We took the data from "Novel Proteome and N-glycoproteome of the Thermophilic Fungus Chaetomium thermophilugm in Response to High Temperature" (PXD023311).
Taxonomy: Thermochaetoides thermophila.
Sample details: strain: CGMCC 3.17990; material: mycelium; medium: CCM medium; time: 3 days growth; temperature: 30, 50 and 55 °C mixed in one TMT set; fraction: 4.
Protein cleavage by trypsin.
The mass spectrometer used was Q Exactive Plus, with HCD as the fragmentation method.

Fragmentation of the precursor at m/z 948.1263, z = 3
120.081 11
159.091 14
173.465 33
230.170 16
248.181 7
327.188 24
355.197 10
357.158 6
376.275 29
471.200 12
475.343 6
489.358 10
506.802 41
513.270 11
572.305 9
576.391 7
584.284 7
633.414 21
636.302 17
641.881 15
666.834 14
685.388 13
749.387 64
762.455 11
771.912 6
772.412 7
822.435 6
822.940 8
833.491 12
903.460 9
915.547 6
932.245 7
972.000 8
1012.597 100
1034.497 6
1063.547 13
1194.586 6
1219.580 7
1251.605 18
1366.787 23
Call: [TMT6plex]-M[Oxidation]AGMIPGMANLMQGMDDAEGSLK[TMT6plex], probability 55%; alternatively [TMT6plex]-MAGM[Oxidation]IPGMANLMQGMDDAEGSLK[TMT6plex], probability 40%
Same sequence; the site is what is uncertain.
Protein match: Signal recognition particle 54 kDa protein (CTHT_0050420, G0SD15); Residues: 347-369; Organism: Chaetomium thermophilum; Precursor neutral mass: 2841.357 Da
Peak labels (first sequence): 230.170: tag ion, 357.158: internal PGMA, 376.275: y1, 471.200: internal PGMAN, 489.358: y2, 572.305: b4-CH4SO, 576.391: y3, 584.284: internal PGMANL, 633.414: y4, 636.302: b4, 685.388: b5-CH4SO, 749.387: b5, 762.455: y5, 833.491: y6, 903.460: b7, 1034.497: b8, 1063.547: y8, 1194.586: y9, 1219.580: b10, 1251.605: y10